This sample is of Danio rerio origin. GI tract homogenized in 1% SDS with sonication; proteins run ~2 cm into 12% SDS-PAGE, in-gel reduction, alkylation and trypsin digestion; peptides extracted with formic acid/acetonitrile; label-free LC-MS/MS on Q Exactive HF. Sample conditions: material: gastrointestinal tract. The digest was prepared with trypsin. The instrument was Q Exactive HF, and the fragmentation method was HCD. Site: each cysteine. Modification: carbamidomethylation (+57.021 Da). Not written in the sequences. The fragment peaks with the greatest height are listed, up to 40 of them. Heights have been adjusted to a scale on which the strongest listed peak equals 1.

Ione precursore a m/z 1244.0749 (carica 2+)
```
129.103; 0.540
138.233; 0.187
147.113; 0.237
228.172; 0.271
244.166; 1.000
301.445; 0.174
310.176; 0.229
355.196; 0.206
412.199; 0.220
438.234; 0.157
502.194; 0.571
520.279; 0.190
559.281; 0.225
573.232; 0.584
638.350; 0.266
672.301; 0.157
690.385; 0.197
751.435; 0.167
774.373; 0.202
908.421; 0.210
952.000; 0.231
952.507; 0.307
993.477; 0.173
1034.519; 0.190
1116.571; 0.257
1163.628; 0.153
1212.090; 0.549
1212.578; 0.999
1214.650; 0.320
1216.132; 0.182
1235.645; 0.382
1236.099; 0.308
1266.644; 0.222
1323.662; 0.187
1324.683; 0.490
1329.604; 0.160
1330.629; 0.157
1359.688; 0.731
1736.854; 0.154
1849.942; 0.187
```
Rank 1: [Gln->pyro-Glu]-QQFDAVNEDKTDYLM[Oxidation]GLFEPK
Estimated confidence: strong, 90%
Other candidates: n/a
Theoretical neutral mass: 2486.1312 Da | Intensity explained: 33% | Bond coverage: 7 of 20 | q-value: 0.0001 | From protein: Intestinal-type alkaline phosphatase isoform X1 (alpi.2, A0AC58IF05) | Residues: 279-299 | Neutral mass: 2486.135 Da | Order not fixed by the main ion series: Q1-D4, N7-M15, G16-L17, F18-E19
Peaks accounted for: y1-H2O (129.103); y1 (147.113); y2 (244.166); y3-H2O (355.196); b4 (502.194); y4 (520.279); b5 (573.232); b6 (672.301); y6 (690.385); y15^2 (908.421); y17^2 (993.477)